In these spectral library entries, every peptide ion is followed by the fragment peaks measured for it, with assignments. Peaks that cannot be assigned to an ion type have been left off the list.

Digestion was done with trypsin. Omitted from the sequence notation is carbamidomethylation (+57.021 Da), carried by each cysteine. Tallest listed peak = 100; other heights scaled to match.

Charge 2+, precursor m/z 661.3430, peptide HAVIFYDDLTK
110.071 66 immonium H
120.081 19 immonium F
129.102 17 y1-H2O
130.086 10 y1-NH3
136.076 11 immonium Y
143.118 12 int. AV-CO
147.113 19 y1
171.112 7 int. AV
181.108 40 a2
209.103 100 b2
230.149 6 y2-H2O
248.160 23 y2
284.197 5 int. AVI
290.160 39 b3-H2O
308.171 33 b3
361.244 11 y3
393.260 4 a4
394.123 6 int. YDD
421.255 15 b4
426.165 5 int. FYD
476.271 15 y4
541.191 11 int. FYDD
568.322 12 b5
591.297 11 y5
652.335 4 precursor-H2O^2
754.360 17 y6
901.428 26 y7
961.438 21 b8
1014.512 24 y8
1074.523 5 b9
1113.579 37 y9
1184.617 20 y10
Confidence: 99%

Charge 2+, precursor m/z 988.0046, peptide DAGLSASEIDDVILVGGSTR
175.118 14 y1
187.071 14 b2
242.149 10 int. AGL
244.092 56 b3
329.181 16 a4
357.176 14 b4
420.219 13 y4
426.197 7 b5-H2O
444.207 10 b5
477.240 100 y5
497.233 12 b6-H2O
515.245 9 b6
576.309 39 y6
689.392 50 y7
713.307 8 b8-H2O
731.316 8 b8
802.475 40 y8
901.543 19 y9
1016.568 18 y10
1131.598 58 y11
1244.682 47 y12
1373.720 25 y13
1460.756 56 y14
1531.797 28 y15
1618.826 42 y16
Confidence: 99%

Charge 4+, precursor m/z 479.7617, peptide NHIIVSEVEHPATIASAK
102.055 10 immonium E
110.071 41 immonium H
129.102 33 y1-H2O
130.086 13 y1-NH3
147.113 23 y1
187.144 13 int. TI-CO
189.087 17 int. SE-CO
201.123 12 y2-NH3
215.139 8 int. TI
217.082 27 int. SE
218.150 11 y2
235.082 16 b2-NH3
249.098 10 int. EH-H2O
252.109 64 b2
267.108 15 int. EH
305.182 12 y3
348.166 11 b3-NH3
365.193 100 b3
366.176 10 int. VEH
376.218 17 y4
448.253 19 y9^2
562.309 19 y11^2
577.346 17 b5
590.351 9 y6
670.344 19 y13^2
758.438 84 y8
895.499 11 y9
Confidence: 99%

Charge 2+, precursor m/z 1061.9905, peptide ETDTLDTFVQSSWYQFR
120.081 12 immonium F
136.076 15 immonium Y
175.119 28 y1
189.087 9 int. TD-CO
199.071 9 int. TD-H2O
213.087 12 b2-H2O
217.082 20 int. TD
312.154 10 int. DTL-H2O
322.187 24 y2
328.113 13 b3-H2O
330.165 13 int. DTL
429.161 56 b4-H2O
447.170 17 b4
450.245 25 y3
542.245 23 b5-H2O
613.308 35 y4
758.317 16 b7-H2O
776.335 10 b7
799.389 22 y5
886.420 35 y6
905.387 9 b8-H2O
973.450 78 y7
1083.498 8 y8-H2O
1084.485 15 y8-NH3
1101.510 100 y8
1200.577 91 y9
1347.646 51 y10
1448.692 38 y11
1563.722 54 y12
1676.792 9 y13
Confidence: 99%

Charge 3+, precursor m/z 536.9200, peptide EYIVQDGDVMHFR
101.071 8 immonium Q
110.072 27 immonium H
120.081 100 immonium F
136.075 45 immonium Y
175.119 28 y1
228.134 18 int. VQ
244.093 8 int. QD
265.118 44 a2
293.112 18 b2
322.186 18 y2
459.247 28 y3
543.741 42 y9-H2O^2
590.285 31 y4
689.352 25 y5
861.401 24 y7
976.428 47 y8
1104.478 12 y9
Confidence: 99%

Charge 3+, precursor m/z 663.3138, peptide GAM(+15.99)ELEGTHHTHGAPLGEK
101.071 26 a2
110.071 20 immonium H
129.066 19 b2
129.102 33 y1-H2O
130.086 27 y1-NH3
147.112 32 y1
212.102 21 b3-CH4SO
259.074 20 int. M(+15.99)E-H2O
276.101 40 b3
277.085 43 int. M(+15.99)E
333.175 33 y3
390.168 27 int. M(+15.99)EL
404.718 19 y8^2
405.141 29 b4
523.771 19 y10^2
543.313 77 y5
592.300 24 y11^2
620.624 32 y17^3
641.980 40 precursor-CH4SO^3
654.343 19 y7-NH3
726.853 69 y14-H2O^2
735.855 79 y14^2
792.399 100 y15^2
808.425 33 y8
847.909 44 y16-H2O^2
856.919 89 y16^2
909.472 37 y9
930.432 11 y17^2
1046.533 31 y10
Confidence: 99%